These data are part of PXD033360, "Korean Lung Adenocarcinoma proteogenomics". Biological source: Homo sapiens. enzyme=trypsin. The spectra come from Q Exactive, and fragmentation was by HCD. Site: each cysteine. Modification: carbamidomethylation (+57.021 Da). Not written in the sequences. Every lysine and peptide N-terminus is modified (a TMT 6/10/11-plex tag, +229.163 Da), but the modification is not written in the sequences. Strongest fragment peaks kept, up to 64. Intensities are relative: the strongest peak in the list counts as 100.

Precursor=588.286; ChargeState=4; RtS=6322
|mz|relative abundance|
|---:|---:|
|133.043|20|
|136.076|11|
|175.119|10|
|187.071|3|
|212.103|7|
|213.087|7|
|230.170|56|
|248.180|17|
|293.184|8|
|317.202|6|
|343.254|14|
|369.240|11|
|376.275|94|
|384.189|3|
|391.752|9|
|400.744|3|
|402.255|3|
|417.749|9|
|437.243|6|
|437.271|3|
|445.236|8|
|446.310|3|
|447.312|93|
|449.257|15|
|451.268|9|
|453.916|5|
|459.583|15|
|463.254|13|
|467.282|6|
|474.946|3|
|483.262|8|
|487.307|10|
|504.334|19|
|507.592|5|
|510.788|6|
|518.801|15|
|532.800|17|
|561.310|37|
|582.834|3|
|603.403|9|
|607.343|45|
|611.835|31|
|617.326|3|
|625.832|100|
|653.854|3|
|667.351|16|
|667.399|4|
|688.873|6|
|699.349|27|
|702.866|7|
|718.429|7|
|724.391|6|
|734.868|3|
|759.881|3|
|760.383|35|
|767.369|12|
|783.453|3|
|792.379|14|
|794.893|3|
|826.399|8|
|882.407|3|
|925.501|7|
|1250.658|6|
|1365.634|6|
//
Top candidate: ATLRETYGEM[Oxidation]ADCCAK, 99%
Theoretical neutral mass: 2349.1169 Da
Explained intensity: 59%
Bonds covered: 12 of 15
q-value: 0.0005
From protein: Albumin (ALB, P02768)
Location: 102-117
Protein's organism: Homo sapiens
Precursor neutral mass: 2349.115 Da
Order not shown by the fragments: A1-T2, L3-E5
Labelled peaks:
m/z 625.832: b9²⁺
m/z 376.275: y1
m/z 447.312: y2
m/z 230.170: tag ion
m/z 607.343: y3
m/z 561.310: b8²⁺
m/z 699.349: b10²⁺
m/z 133.043: imm(C(cam))
m/z 532.800: b7²⁺
m/z 792.379: b12²⁺
m/z 767.369: y4
m/z 136.076: imm(Y)
m/z 451.268: b6²⁺
m/z 1250.658: b9
m/z 882.407: y5
m/z 187.071: internal-GE
m/z 783.453: b5-NH3
m/z 384.189: y4²⁺
m/z 400.744: b5²⁺
m/z 402.255: b2
m/z 734.868: b11²⁺